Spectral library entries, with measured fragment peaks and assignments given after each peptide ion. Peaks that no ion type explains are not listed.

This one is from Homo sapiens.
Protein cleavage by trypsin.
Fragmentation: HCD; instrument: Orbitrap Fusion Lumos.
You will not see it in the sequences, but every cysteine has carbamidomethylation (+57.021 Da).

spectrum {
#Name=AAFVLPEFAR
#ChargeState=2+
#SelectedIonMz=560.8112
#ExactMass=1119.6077
115.086: I = 2 a2
120.081: I = 26 immonium F
143.081: I = 3 b2
175.119: I = 3 y1
219.112: I = 2 int AF
219.149: I = 12 int FV-CO
227.103: I = 2 int PE
247.144: I = 13 int FV
290.150: I = 31 b3
310.163: I = 6 y5++
318.180: I = 4 int AFV
360.228: I = 2 int FVL
361.223: I = 10 a4
366.705: I = 5 y6++
374.171: I = 2 int PEF
389.218: I = 15 b4
393.224: I = 4 y3
431.264: I = 2 int AFVL
457.279: I = 2 int FVLP
474.307: I = 3 a5
502.302: I = 2 b5
522.266: I = 2 y4
602.293: I = 3 y5-NH3
619.319: I = 100 y5
732.403: I = 55 y6
831.471: I = 31 y7
978.539: I = 10 y8
}
Assignment confidence: confident, 99%

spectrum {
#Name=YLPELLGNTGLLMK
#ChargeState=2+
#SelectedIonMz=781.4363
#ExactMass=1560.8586
129.102: I = 14 y1-H2O
136.076: I = 31 immonium Y
147.113: I = 8 y1
199.108: I = 30 int PE-CO
227.102: I = 89 int PE
249.160: I = 59 a2
277.155: I = 16 b2
278.154: I = 15 y2
340.187: I = 64 int LPE
391.237: I = 13 y3
453.271: I = 16 int LPEL
503.249: I = 7 b4
561.344: I = 7 y5
588.338: I = 6 a5
616.334: I = 7 b5
634.359: I = 10 y12-H2O++
643.362: I = 97 y12++
662.390: I = 12 y6
776.432: I = 12 y7
833.454: I = 100 y8
946.537: I = 72 y9
1059.620: I = 67 y10
1188.661: I = 24 y11
1285.715: I = 75 y12
}
Assignment confidence: confident, 99%